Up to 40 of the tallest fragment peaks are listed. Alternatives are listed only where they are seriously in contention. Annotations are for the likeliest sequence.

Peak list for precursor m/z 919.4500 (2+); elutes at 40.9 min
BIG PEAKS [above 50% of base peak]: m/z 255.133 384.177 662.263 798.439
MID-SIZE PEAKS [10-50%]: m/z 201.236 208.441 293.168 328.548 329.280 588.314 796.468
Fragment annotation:
588.314 → y5
798.439 → y7
255.133 → b2
384.177 → b3
662.263 → b5
Likeliest peptide: [Delta:H(2)C(2)]-IDEYDYSKPIQGQQK (prob. 0.40)

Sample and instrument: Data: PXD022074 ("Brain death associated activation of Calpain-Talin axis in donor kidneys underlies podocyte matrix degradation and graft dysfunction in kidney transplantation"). Organism of origin: Homo sapiens. Recorded for this sample: run type: fraction series; material: kidney cortex biopsy, pooled; fraction: gel slice 11. Protein cleavage by trypsin. The instrument was Q Exactive HF.